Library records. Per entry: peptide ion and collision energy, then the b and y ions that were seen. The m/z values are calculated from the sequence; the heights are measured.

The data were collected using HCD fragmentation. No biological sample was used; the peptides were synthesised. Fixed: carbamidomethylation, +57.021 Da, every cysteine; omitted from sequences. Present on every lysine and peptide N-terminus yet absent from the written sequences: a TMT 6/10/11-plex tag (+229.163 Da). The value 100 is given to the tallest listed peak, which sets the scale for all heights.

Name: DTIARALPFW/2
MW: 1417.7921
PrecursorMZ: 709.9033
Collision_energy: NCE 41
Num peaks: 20
205.097 30 y1
345.197 54 b1
352.166 51 y2
393.737 75 b5^2
429.256 23 b6^2
446.245 53 b2
449.218 40 y3
485.798 18 b7^2
534.324 14 b8^2
559.329 89 b3
562.302 7 y4
607.858 7 b9^2
630.366 51 b4
786.467 23 b5
789.441 9 y6
857.504 9 b6
860.478 18 y7
970.588 16 b7
973.562 14 y8
1074.609 100 y9

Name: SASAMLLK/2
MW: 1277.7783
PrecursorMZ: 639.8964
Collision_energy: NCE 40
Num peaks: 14
317.202 58 b1
376.276 100 y1
388.239 40 b2
475.271 52 b3
489.360 51 y2
546.308 87 b4
602.444 29 y3
677.349 92 b5
733.484 19 y4
790.433 51 b6
804.521 9 y5
891.553 11 y6
903.517 17 b7
962.591 8 y7

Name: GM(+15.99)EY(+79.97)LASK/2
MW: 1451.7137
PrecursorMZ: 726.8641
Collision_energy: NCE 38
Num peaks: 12
287.192 79 b1
376.276 100 y1
434.227 21 b2
463.308 97 y2
534.345 91 y3
563.270 16 b3
647.429 52 y4
806.299 9 b4
890.459 35 y5
919.383 9 b5
990.421 9 b6
1019.501 19 y6

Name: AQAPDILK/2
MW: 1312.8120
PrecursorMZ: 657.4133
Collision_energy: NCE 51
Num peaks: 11
301.207 100 b1
376.276 33 y1
429.266 88 b2
489.360 16 y2
500.303 17 b3
597.356 1 b4
602.444 9 y3
712.383 28 b5
717.471 2 y4
814.524 5 y5
825.467 1 b6

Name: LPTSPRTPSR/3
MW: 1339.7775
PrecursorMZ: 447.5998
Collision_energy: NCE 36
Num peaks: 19
175.119 54 y1
180.106 3 y3^2
230.629 2 y4^2
262.151 2 y2
343.254 100 b1
357.206 13 y6^2
359.204 29 y3
400.722 4 y7^2
440.307 3 b2
441.274 18 b6^2
451.246 2 y8^2
460.251 30 y4
491.798 7 b7^2
499.773 88 y9^2
541.355 29 b3
583.840 21 b9^2
628.387 27 b4
713.405 2 y6
998.538 3 y9

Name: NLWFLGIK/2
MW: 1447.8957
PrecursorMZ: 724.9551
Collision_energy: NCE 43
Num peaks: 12
344.213 100 b1
376.276 54 y1
457.297 70 b2
489.360 14 y2
546.381 48 y3
643.377 52 b3
659.465 28 y4
790.445 41 b4
806.534 28 y5
903.529 15 b5
960.550 18 b6
992.613 14 y6

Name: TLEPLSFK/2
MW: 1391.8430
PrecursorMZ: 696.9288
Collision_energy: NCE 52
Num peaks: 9
331.218 100 b1
376.276 23 y1
444.302 28 b2
523.344 10 y2
573.345 21 b3
610.376 10 y3
670.397 4 b4
723.460 2 y4
820.513 3 y5

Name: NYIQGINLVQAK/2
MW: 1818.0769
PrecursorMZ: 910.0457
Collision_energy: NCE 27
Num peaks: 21
344.213 45 b1
376.276 65 y1
447.313 55 y2
507.276 66 b2
575.371 85 y3
620.361 100 b3
674.440 37 y4
748.419 80 b4
787.524 21 y5
805.441 22 b5
918.525 72 b6
1014.651 15 y7
1032.568 20 b7
1071.672 60 y8
1145.652 24 b8
1199.731 58 y9
1244.720 30 b9
1312.815 21 y10
1372.779 16 b10
1443.816 10 b11
1475.878 7 y11

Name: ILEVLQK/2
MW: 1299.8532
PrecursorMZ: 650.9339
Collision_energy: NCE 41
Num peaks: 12
343.254 78 b1
376.276 50 y1
456.338 38 b2
504.334 44 y2
585.381 100 b3
617.418 46 y3
684.449 60 b4
716.487 26 y4
797.533 29 b5
845.529 25 y5
925.592 13 b6
958.613 41 y6

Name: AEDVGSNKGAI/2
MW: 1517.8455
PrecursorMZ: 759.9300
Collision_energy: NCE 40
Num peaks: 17
301.207 23 b1
430.250 22 b2
545.277 100 b3
617.418 14 y4
630.353 18 b8^2
644.345 18 b4
658.864 22 b9^2
694.383 18 b10^2
701.367 12 b5
731.461 9 y5
788.399 8 b6
818.493 9 y6
875.515 20 y7
902.442 11 b7
974.583 22 y8
1089.610 8 y9
1218.653 6 y10

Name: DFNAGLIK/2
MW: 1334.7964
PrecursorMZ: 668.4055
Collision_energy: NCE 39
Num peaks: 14
345.197 93 b1
376.276 100 y1
489.360 43 y2
492.266 27 b2
602.444 13 y3
606.308 46 b3
659.465 36 y4
677.346 27 b4
730.502 21 y5
734.367 48 b5
844.545 13 y6
847.451 41 b6
960.535 18 b7
991.614 13 y7

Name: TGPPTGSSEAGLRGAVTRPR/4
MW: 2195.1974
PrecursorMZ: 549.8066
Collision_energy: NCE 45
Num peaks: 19
175.119 5 y1
272.172 6 y2
331.218 8 b1
385.235 2 y11^3
388.239 100 b2
485.292 5 b3
577.349 3 y11^2
641.871 1 y12^2
683.393 2 b5
685.387 2 y13^2
720.886 2 b13^2
728.903 1 y14^2
740.414 4 b6
749.397 4 b14^2
756.448 2 y7
757.413 3 y15^2
807.937 2 y16^2
827.446 2 b7
856.464 2 y17^2

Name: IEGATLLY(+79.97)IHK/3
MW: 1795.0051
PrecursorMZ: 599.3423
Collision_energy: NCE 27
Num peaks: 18
257.171 45 y2^2
313.713 23 y3^2
343.254 6 b1
376.276 91 y1
435.228 35 y4^2
472.297 6 b2
491.770 29 y5^2
513.335 100 y2
548.312 11 y6^2
626.419 32 y3
662.865 8 y9^2
701.403 27 b5
710.876 31 b10^2
814.487 52 b6
869.448 22 y4
927.571 29 b7
1170.601 15 b8
1283.685 9 b9

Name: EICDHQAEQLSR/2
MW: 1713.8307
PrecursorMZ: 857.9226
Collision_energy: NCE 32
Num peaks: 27
175.119 17 y1
262.151 4 y2
359.213 36 b1
375.235 4 y3
472.297 19 b2
503.294 21 y4
506.740 6 b6^2
542.263 8 y9^2
606.779 11 b8^2
622.278 3 y10^2
632.336 15 y5
670.809 26 b9^2
678.820 9 y11^2
703.373 11 y6
727.351 8 b10^2
747.354 89 b4
770.867 3 b11^2
831.432 10 y7
884.413 14 b5
968.491 100 y8
1012.472 9 b6
1083.509 15 b7
1212.552 11 b8
1243.548 21 y10
1340.610 4 b9
1356.632 20 y11
1540.726 8 b11